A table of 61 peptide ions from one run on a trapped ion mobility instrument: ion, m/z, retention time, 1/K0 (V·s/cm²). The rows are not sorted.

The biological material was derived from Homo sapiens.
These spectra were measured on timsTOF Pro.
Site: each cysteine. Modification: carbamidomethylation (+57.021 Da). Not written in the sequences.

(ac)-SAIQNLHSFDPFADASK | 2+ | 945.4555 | 82.8 min | 1.197
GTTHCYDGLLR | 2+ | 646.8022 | 32.9 min | 0.967
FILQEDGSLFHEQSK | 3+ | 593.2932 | 60.7 min | 0.905
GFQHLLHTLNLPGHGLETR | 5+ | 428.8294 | 58.2 min | 0.793
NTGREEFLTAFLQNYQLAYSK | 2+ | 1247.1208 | 87.8 min | 1.314
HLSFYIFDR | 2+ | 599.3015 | 64.4 min | 0.940
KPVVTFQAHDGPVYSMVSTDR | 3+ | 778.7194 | 52.0 min | 0.965
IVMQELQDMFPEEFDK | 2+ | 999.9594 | 91.2 min | 1.173
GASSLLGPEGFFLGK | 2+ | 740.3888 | 83.9 min | 1.000
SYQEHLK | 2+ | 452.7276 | 6.7 min | 0.800
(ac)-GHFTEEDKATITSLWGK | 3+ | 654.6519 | 64.6 min | 0.919
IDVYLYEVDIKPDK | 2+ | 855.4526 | 67.0 min | 1.162
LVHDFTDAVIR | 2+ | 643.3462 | 48.6 min | 0.966
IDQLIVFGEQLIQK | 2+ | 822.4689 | 91.6 min | 1.069
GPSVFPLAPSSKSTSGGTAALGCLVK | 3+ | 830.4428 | 70.9 min | 1.117
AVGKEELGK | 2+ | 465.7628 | 8.5 min | 0.829
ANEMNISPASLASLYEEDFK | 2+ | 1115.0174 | 94.4 min | 1.244
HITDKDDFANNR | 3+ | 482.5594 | 19.3 min | 0.801
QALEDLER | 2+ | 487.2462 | 34.2 min | 0.863
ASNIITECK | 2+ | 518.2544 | 24.6 min | 0.849
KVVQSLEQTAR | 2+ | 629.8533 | 22.3 min | 0.969
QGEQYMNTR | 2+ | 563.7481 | 21.0 min | 0.882
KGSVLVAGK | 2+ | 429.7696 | 6.3 min | 0.796
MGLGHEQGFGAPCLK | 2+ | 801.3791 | 47.6 min | 1.059
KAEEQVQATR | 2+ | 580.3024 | 1.6 min | 0.870
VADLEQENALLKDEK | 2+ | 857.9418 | 45.5 min | 1.143
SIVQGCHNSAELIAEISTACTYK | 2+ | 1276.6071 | 66.5 min | 1.333
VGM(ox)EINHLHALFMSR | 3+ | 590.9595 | 52.8 min | 0.885
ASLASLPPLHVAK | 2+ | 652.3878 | 51.9 min | 1.032
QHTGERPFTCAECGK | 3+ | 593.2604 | 18.2 min | 0.838
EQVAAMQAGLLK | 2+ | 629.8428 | 50.2 min | 0.937
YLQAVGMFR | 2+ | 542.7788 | 56.0 min | 0.879
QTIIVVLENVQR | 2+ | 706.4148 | 69.4 min | 1.011
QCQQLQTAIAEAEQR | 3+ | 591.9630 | 85.0 min | 0.879
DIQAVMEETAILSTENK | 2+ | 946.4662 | 83.7 min | 1.135
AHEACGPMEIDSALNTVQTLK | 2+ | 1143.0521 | 68.7 min | 1.275
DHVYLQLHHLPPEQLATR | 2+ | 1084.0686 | 49.4 min | 1.239
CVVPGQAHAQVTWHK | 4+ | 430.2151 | 33.0 min | 0.783
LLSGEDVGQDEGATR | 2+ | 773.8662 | 36.3 min | 1.006
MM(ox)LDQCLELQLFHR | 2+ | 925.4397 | 74.6 min | 1.211
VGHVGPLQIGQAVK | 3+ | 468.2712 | 43.2 min | 0.770
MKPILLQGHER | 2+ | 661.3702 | 27.0 min | 0.994
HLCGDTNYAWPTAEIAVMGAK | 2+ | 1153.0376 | 71.5 min | 1.265
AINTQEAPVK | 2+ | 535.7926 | 25.4 min | 0.851
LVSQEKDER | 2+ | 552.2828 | 1.7 min | 0.887
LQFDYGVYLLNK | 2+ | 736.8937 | 80.3 min | 1.024
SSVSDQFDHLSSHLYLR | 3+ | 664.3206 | 61.6 min | 0.960
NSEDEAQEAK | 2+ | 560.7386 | 0.0 min | 0.851
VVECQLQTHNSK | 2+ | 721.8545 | 17.3 min | 1.000
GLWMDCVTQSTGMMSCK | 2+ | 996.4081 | 70.7 min | 1.177
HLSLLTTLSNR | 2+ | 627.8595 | 50.3 min | 0.965
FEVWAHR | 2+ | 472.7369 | 34.0 min | 0.821
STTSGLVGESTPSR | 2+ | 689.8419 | 30.4 min | 0.957
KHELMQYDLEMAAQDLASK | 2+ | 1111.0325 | 65.6 min | 1.272
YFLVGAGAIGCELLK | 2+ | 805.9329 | 87.2 min | 1.079
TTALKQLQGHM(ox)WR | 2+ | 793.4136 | 38.8 min | 1.065
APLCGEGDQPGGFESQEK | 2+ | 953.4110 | 39.0 min | 1.090
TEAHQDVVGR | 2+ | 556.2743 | 11.5 min | 0.872
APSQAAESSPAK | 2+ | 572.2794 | 12.7 min | 0.877
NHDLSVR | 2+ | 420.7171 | 8.2 min | 0.800
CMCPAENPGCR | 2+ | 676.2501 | 23.2 min | 0.944